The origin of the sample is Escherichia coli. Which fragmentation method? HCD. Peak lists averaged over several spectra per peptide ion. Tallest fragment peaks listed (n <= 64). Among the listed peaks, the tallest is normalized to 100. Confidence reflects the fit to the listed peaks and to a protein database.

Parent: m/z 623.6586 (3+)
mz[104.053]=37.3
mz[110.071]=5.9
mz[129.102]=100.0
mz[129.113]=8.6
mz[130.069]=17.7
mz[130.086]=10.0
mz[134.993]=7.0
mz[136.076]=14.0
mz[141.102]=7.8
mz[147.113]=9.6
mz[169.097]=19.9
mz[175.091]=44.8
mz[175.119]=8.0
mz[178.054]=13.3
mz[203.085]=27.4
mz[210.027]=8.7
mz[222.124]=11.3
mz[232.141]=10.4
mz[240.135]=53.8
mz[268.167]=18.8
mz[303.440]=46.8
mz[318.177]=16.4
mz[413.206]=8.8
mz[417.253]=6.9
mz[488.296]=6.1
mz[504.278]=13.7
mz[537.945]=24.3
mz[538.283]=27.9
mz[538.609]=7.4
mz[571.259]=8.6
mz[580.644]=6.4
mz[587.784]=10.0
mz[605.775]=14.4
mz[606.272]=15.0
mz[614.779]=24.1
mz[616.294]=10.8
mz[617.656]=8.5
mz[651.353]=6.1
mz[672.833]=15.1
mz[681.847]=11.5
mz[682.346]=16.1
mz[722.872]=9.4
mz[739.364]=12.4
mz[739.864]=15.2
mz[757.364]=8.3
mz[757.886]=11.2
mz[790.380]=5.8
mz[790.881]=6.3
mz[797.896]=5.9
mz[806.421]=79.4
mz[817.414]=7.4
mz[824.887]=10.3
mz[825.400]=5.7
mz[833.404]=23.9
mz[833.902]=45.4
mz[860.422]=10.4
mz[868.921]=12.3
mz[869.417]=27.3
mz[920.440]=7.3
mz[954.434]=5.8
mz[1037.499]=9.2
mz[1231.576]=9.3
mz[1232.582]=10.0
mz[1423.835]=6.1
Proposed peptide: EKPAVLGHDEAAYAKNR 99%
Modified residues: none
Molecular formula: C81H129N25O26
Monoisotopic mass: 1867.9541 Da
Cleavages seen: 11 of 16
Order not shown by the fragments: A4-V5, D9-A12, K15-N16
Annotated peaks:
mz[104.053]=37.3 <unassigned>
mz[110.071]=5.9 <immonium H>
mz[129.102]=100.0 <unassigned>
mz[129.113]=8.6 <immonium R>
mz[130.069]=17.7 <unassigned>
mz[130.086]=10.0 <unassigned>
mz[134.993]=7.0 <unassigned>
mz[136.076]=14.0 <immonium Y>
mz[141.102]=7.8 <unassigned>
mz[147.113]=9.6 <unassigned>
mz[169.097]=19.9 <b3-H2O(2+)>
mz[175.091]=44.8 <unassigned>
mz[175.119]=8.0 <y1>
mz[178.054]=13.3 <unassigned>
mz[203.085]=27.4 <unassigned>
mz[210.027]=8.7 <unassigned>
mz[222.124]=11.3 <unassigned>
mz[232.141]=10.4 <unassigned>
mz[240.135]=53.8 <b2-H2O>
mz[268.167]=18.8 <internal PAV>
mz[303.440]=46.8 <unassigned>
mz[318.177]=16.4 <unassigned>
mz[413.206]=8.8 <unassigned>
mz[417.253]=6.9 <y3>
mz[488.296]=6.1 <y4>
mz[504.278]=13.7 <unassigned>
mz[537.945]=24.3 <y15(3+)>
mz[538.283]=27.9 <y15(3+) M+1>
mz[538.609]=7.4 <y15(3+) M+2>
mz[571.259]=8.6 <unassigned>
mz[580.644]=6.4 <y16(3+)>
mz[587.784]=10.0 <y10(2+)>
mz[605.775]=14.4 <unassigned>
mz[606.272]=15.0 <unassigned>
mz[614.779]=24.1 <unassigned>
mz[616.294]=10.8 <y11(2+)>
mz[617.656]=8.5 <parent-H2O(3+)>
mz[651.353]=6.1 <y5>
mz[672.833]=15.1 <y12(2+)>
mz[681.847]=11.5 <unassigned>
mz[682.346]=16.1 <b13-H2O(2+)>
mz[722.872]=9.4 <unassigned>
mz[739.364]=12.4 <unassigned>
mz[739.864]=15.2 <unassigned>
mz[757.364]=8.3 <unassigned>
mz[757.886]=11.2 <y14(2+)>
mz[790.380]=5.8 <unassigned>
mz[790.881]=6.3 <unassigned>
mz[797.896]=5.9 <y15-NH3(2+)>
mz[806.421]=79.4 <y15(2+)>
mz[817.414]=7.4 <unassigned>
mz[824.887]=10.3 <unassigned>
mz[825.400]=5.7 <unassigned>
mz[833.404]=23.9 <unassigned>
mz[833.902]=45.4 <unassigned>
mz[860.422]=10.4 <unassigned>
mz[868.921]=12.3 <unassigned>
mz[869.417]=27.3 <unassigned>
mz[920.440]=7.3 <unassigned>
mz[954.434]=5.8 <unassigned>
mz[1037.499]=9.2 <y9>
mz[1231.576]=9.3 <y11>
mz[1232.582]=10.0 <y11 M+1>
mz[1423.835]=6.1 <unassigned>